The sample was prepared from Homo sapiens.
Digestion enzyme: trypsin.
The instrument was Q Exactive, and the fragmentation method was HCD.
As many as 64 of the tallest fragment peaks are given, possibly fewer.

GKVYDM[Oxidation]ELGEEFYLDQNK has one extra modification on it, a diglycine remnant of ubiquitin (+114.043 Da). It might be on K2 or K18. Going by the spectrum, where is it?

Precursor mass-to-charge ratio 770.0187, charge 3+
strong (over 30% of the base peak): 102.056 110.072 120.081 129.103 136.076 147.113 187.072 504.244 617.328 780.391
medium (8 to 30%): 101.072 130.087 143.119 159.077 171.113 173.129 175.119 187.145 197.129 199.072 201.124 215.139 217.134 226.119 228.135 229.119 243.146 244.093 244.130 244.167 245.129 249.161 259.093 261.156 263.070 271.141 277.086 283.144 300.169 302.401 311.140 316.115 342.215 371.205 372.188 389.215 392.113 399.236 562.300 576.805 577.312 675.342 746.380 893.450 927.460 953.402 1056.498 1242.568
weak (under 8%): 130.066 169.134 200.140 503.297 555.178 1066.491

Looking at y4 at 504.244, y5 at 617.328 and y6 at 780.391, the match is with K2, not with K18. Assigned site K2: GK[GG]VYDM[Oxidation]ELGEEFYLDQNK.

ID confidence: 0.99
Matched peaks: 147.11 y1, 261.16 y2, 389.22 y3, 504.24 y4, 617.33 y5, 780.39 y6, 927.46 y7, 1056.50 y8, 1242.57 y10, 300.17 b2, 399.24 b3, 562.30 b4, 953.40 b7, 1066.49 b8, 129.10 y1-H2O, 130.09 y1-NH3, 243.15 y2-H2O, 244.13 y2-NH3, 371.21 y3-H2O, 372.19 y3-NH3, 283.14 b2-NH3, 143.12 LG-CO internal, 159.08 GE-CO internal, 171.11 LG internal, 187.07 GE internal, 201.12 LD-CO internal, 229.12 LD internal, 244.09 DQ internal, 259.09 EE internal, 263.07 DM[Oxidation] internal, 277.09 M[Oxidation]E internal, 311.14 FY internal, 316.12 GEE internal, 342.22 K[GG]V internal, 392.11 DM[Oxidation]E internal, 555.18 YDM[Oxidation]E internal, 101.07 Q immonium, 102.06 E immonium, 120.08 F immonium, 136.08 Y immonium